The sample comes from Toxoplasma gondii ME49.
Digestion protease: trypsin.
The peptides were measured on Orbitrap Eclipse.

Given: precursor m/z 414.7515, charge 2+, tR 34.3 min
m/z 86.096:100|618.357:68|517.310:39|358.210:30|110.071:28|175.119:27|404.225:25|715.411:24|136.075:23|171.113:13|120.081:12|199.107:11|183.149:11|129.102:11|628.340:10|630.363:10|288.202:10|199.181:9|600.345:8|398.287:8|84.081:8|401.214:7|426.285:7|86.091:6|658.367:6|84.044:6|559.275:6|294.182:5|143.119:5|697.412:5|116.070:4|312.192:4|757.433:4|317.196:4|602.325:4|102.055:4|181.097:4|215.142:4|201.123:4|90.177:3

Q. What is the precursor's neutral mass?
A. 827.488 Da. Working: subtract the proton mass 1.00728 from the m/z, then multiply by 2.

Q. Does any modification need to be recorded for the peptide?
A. Nope.

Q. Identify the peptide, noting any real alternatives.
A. LPTLSAAR
Est. probability: 0.99

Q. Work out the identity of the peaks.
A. 175.119 is y1 | 317.196 is y3 | 404.225 is y4 | 517.310 is y5 | 618.357 is y6 | 715.411 is y7 | 358.210 is y7²⁺ | 312.192 is b3 | 600.345 is y6-H2O | 294.182 is b3-H2O | 183.149 is a2 | 171.113 is PT-CO internal | 181.097 is PT-H2O internal | 199.107 is PT internal | 201.123 is LS internal | 86.096 is immonium L/I

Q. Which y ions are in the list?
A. y1, y3, y4, y5, y6 and y7.

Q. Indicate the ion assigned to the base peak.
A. The m/z 86.096 peak is immonium L/I, meaning the immonium ion of leucine or isoleucine.

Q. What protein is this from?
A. WD domain, G-beta repeat-containing protein (TGME49_228100, S8EXY8), residues 973 to 980.

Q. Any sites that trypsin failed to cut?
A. Zero missed sites.